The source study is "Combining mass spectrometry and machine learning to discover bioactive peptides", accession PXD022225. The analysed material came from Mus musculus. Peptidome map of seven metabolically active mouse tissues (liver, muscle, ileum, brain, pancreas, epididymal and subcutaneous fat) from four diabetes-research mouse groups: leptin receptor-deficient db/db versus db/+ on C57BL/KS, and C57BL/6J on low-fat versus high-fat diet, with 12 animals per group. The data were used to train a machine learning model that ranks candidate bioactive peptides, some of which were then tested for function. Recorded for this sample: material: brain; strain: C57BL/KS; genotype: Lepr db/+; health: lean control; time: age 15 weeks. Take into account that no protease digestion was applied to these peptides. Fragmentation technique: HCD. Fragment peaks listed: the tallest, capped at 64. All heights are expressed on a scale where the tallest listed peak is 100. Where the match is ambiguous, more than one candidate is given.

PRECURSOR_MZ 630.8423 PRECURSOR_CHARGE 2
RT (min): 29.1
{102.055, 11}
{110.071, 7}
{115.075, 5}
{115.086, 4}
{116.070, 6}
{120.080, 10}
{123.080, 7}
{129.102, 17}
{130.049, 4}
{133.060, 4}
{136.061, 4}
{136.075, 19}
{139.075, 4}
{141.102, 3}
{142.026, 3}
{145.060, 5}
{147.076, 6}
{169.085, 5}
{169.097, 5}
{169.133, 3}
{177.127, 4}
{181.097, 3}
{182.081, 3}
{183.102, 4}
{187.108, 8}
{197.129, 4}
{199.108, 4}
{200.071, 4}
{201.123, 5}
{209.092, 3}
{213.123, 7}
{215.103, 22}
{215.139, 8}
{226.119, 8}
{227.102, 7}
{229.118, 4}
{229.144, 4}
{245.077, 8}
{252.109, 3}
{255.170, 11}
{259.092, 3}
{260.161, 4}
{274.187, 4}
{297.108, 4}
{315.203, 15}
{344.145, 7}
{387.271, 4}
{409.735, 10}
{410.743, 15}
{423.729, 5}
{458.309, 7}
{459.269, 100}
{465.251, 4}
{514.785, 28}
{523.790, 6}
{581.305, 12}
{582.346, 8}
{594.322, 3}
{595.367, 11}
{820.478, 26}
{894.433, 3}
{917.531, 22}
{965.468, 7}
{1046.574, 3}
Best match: VDEPPQHALRV
Reliability: 99%
Modified residues: none
Molecular formula: C55H89N17O17
Calculated monoisotopic mass: 1259.6622 Da
Matched intensity: 57%
Bond coverage: 8 of 10
Protein's organism: Mus musculus
Neutral mass: 1259.670 Da
Order not shown by the fragments: P5-Q6, R10-V11
Explained peaks:
274.187,y2
387.271,y3
458.309,y4
595.367,y5
820.478,y7
410.743,y7(2+)
917.531,y8
459.269,y8(2+)
1046.574,y9
523.790,y9(2+)
581.305,y10(2+)
215.103,b2
344.145,b3
514.785,y9-H2O(2+)
187.108,a2
199.108,int. EP-CO
209.092,int. EP-H2O
226.119,int. PQ
227.102,int. EP
245.077,int. DE
102.055,imm. E
110.071,imm. H